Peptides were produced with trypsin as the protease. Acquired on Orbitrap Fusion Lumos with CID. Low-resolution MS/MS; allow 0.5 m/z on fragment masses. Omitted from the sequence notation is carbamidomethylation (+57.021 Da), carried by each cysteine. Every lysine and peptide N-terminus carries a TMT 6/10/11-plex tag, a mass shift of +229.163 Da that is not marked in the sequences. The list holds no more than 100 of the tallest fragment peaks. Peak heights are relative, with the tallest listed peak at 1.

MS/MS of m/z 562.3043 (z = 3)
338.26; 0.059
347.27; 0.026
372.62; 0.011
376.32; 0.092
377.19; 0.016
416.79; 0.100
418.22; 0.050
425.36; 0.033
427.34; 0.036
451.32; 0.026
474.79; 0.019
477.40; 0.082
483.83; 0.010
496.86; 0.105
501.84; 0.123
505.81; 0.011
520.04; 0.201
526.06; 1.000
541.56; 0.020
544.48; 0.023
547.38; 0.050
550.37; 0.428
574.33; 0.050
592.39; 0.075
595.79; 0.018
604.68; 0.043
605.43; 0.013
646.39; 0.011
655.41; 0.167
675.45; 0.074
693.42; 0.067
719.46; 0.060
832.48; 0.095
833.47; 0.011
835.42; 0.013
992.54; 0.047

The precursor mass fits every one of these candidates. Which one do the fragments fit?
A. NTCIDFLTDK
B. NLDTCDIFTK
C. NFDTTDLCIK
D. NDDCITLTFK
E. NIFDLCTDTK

Candidate E. Tally of matched b and y ions: 5 for A, 3 for B, 1 for C, 2 for D and 12 for E.

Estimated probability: 99%
Peak labels: 347.27 y4^2; 376.32 y1; 377.19 y1+i; 416.79 b5^2; 418.22 y5-H2O^2; 427.34 y5^2; 477.40 y2; 496.86 b6^2; 547.38 b7^2; 574.33 y3-H2O; 592.39 y3; 655.41 b9^2; 675.45 y4-H2O; 693.42 y4; 719.46 b4; 832.48 b5; 833.47 b5+i; 992.54 b6